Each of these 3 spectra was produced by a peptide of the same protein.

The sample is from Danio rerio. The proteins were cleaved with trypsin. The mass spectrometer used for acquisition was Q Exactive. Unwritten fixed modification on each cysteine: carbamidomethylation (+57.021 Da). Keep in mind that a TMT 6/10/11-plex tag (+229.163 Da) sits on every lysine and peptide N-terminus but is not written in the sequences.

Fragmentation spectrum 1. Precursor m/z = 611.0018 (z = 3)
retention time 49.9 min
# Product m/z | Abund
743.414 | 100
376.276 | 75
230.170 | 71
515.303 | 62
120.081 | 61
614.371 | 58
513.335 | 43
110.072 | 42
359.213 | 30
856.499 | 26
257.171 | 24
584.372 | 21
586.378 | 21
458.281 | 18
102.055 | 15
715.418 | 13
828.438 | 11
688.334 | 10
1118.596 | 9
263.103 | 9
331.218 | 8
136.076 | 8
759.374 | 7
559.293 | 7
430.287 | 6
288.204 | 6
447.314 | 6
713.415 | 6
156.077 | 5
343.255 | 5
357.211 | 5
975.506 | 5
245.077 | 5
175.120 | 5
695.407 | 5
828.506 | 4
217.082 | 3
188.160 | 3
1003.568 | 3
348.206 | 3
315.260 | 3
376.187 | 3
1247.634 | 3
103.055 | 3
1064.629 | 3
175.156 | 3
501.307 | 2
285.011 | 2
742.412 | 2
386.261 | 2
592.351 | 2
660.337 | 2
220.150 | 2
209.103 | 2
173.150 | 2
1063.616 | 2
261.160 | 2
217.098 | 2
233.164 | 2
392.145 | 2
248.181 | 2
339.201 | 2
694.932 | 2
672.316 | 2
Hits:
* EVGVELFDEAHK	high, 99%
Assigned peaks: 743.41 b5 | 376.28 y1 | 230.17 cleaved tag | 515.30 b3 | 120.08 imm(F) | 614.37 b4 | 513.34 y2 | 110.07 imm(H) | 359.21 b1 | 856.50 b6 | 257.17 y2^2 | 584.37 y3 | 586.38 a4 | 458.28 b2 | 102.06 imm(E) | 715.42 a5 | 828.44 y5 | 1118.60 b8 | 263.10 internal FD | 331.22 a1 | 430.29 a2 | 713.42 y4 | 357.21 y4^2 | 975.51 y6 | 245.08 internal DE | 695.41 y4-18 | 828.51 a6 | 217.08 internal DE-28 | 1003.57 b7 | 348.21 y4-18^2 | 376.19 internal LFD | 1247.63 b9 | 209.10 internal AH | 261.16 internal LF | 233.16 internal LF-28 | 392.15 internal FDE

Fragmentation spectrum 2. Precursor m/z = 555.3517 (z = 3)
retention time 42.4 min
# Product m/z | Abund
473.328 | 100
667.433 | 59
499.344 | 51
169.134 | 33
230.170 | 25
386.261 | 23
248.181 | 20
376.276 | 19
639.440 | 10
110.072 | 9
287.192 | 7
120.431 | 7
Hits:
* GVLPAVTGAPVPK	high, 99%
Assigned peaks: 473.33 y2 | 667.43 b5 | 499.34 b3 | 230.17 cleaved tag | 386.26 b2 | 376.28 y1 | 639.44 a5 | 287.19 b1

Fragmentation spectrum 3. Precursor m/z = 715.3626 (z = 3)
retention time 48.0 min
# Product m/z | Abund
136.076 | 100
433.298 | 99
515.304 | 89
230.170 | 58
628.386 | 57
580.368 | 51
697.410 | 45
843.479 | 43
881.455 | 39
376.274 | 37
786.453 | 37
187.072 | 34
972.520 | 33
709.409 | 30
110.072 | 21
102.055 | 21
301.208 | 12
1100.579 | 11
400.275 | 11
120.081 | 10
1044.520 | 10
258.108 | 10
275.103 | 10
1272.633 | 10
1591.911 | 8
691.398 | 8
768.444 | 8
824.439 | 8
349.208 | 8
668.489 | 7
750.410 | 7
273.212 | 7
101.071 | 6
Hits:
* AVDLSAGEQYGDEFGK	high, 99%
Assigned peaks: 136.08 imm(Y) | 433.30 y2 | 515.30 b3 | 230.17 cleaved tag | 628.39 b4 | 580.37 y3 | 697.41 b5-18 | 843.48 b7 | 881.46 y6 | 376.27 y1 | 786.45 b6 | 187.07 internal GE | 972.52 b8 | 709.41 y4 | 102.06 imm(E) | 301.21 b1 | 1100.58 b9 | 400.28 b2 | 120.08 imm(F) | 1044.52 y7 | 258.11 internal EQ | 691.40 y4-18 | 768.44 b6-18 | 824.44 y5 | 273.21 a1 | 101.07 imm(Q)

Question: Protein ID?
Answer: glutathione transferase (gstt1a, E7EZ94).

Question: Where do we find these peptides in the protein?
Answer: AVDLSAGEQYGDEFGK (32-47), GVLPAVTGAPVPK (118-130), EVGVELFDEAHK (201-212).

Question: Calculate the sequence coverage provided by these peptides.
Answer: The protein has 242 residues and they cover 41 of them (17%).